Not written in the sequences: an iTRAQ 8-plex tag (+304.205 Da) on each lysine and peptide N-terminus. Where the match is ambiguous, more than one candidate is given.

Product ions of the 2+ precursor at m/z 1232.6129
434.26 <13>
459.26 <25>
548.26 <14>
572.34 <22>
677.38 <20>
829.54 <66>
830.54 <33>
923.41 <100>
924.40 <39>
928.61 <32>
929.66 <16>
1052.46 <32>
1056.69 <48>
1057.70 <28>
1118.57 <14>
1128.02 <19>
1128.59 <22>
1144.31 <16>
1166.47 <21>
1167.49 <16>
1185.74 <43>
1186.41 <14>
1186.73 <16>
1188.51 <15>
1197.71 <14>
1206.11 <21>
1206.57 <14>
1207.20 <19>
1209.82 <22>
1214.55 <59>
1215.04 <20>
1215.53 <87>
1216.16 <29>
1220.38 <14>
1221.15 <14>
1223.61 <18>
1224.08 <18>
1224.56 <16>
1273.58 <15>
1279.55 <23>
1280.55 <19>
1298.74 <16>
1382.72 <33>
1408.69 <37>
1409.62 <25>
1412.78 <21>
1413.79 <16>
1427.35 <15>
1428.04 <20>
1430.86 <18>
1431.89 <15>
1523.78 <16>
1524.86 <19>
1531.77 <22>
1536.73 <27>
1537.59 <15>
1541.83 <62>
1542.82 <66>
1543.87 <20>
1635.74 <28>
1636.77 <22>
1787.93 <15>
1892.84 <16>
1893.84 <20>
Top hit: ENEMDENLEQVSGIIGNLR (99%)
Chemical formula: C95[13C]7H170N29[15N]O38S
Calculated monoisotopic mass: 2463.2218 Da
Precursor mass error: -4.3 ppm
Matched intensity: 63%
Bond coverage: 12 of 18
Protein match: Synaptosomal-associated protein 25 (SNAP25, P60880)
Position in protein: 143-161
Taxon: Homo sapiens
Observed mass: 2463.211 Da
Order taken from the database: M4-D5, S12-I14, G16-R19
Ion assignments:
459.26 → y4
572.34 → y5
829.54 → y8
928.61 → y9
1056.69 → y10
1185.74 → y11
1298.74 → y12
1412.78 → y13
1541.83 → y14
1787.93 → y16
434.26 → b1
548.26 → b2
677.38 → b3
923.41 → b5
1052.46 → b6
1166.47 → b7
1279.55 → b8
1408.69 → b9
1536.73 → b10
1635.74 → b11
1892.84 → b14
1523.78 → y14-H2O
1524.86 → y14-NH3
1223.61 → p-H2O++
830.54 → y8 iso1
924.40 → b5 iso1
929.66 → y9 iso1
1057.70 → y10 iso1
1167.49 → b7 iso1
1280.55 → b8 iso1
1409.62 → b9 iso1
1413.79 → y13 iso1
1537.59 → b10 iso1
1542.82 → y14 iso1
1636.77 → b11 iso1
1893.84 → b14 iso1

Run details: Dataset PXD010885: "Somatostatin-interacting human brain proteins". Source organism: Homo sapiens. Experimental condition: material: brain frontal lobe extract; clinical group: non-dementia postmortem; extract: streptavidin affinity capture eluate with biotinylated somatostatin peptide baits; mixed baits: SST28, SST14, SST14Δ7–10 control. enzyme=trypsin. Which instrument and fragmentation? Orbitrap Fusion ETD and CID. MS2 resolution: low (0.5 m/z tolerance).